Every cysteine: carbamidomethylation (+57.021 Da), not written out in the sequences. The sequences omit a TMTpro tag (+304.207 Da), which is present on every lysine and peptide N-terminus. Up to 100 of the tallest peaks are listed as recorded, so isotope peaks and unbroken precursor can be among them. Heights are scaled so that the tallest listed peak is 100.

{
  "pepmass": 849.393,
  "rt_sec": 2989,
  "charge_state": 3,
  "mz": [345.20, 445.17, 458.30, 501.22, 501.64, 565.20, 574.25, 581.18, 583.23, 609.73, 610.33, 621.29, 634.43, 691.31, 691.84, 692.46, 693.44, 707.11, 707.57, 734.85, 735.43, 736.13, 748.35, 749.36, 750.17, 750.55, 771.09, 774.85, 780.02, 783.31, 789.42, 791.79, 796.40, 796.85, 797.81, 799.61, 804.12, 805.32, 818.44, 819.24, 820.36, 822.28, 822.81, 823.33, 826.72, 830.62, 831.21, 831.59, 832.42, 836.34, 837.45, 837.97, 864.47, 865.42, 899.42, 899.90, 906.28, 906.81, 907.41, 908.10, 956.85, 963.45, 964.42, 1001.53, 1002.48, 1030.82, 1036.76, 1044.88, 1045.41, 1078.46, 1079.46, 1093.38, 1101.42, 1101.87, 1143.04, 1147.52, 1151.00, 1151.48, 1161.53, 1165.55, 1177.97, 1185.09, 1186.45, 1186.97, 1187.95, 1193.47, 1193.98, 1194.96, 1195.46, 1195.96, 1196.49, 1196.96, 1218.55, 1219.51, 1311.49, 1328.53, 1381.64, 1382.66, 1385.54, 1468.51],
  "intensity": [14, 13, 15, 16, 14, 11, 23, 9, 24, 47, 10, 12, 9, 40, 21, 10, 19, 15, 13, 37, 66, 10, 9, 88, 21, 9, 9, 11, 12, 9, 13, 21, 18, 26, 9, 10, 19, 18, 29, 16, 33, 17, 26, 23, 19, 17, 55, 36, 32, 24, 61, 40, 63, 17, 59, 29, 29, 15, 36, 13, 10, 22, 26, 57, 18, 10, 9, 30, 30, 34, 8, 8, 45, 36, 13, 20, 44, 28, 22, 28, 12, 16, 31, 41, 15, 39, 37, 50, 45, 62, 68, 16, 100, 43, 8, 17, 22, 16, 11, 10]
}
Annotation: y3 +VAR (345.20), y4 +L (458.30), y5 +Y (621.29), y6 +N (735.43), y7 +E (864.47), y8 +H (1001.53), y8 2+ (501.22), y9 +C (1161.53), y10 +G (1218.55), y10 2+ (609.73), y11 +Y (1381.64), y11 2+ (691.31), y12 2+ +S (734.85), y13 2+ +N (791.79), y14 2+ +G (820.36), y16 2+ +SA (899.42), y17 2+ +D (956.85), b3 +NNT (634.43), b4 +D (749.36), b5 +S (836.34), b6 +A (907.41), b7 +G (964.42), b8 +N (1078.46), b9 +S (1165.55), b10 +Y (1328.53), b11 +G (1385.54), b11 2+ (693.44), b14 2+ +CHE (906.28), b15 2+ +N (963.45), b16 2+ +Y (1045.41), b17 2+ +L (1101.42), b18 2+ +V (1151.00), b19 2+ +A (1186.97), b5-H2O (818.44), b9-H2O (1147.52), b4 M+1 (750.17), y7 M+1 (865.42), y8 M+1 (1002.48), b8 M+1 (1079.46), y10 M+1 (1219.51), y11 M+1 (1382.66)
Best match: NNTDSAGNSYGCHENYLVAR
Confidence in the match: 0.99
Mods: only the fixed ones
Species: Streptomyces formicae

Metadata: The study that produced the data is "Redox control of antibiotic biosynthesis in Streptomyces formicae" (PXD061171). Derived from Streptomyces formicae. Sample conditions: material: whole-cell biomass; medium: SFM agar; time: 5 days growth. The proteins had been digested by trypsin. Acquisition details: instrument Orbitrap Eclipse, fragmentation CID. Fragment masses are of low resolution, good to about 0.5 m/z.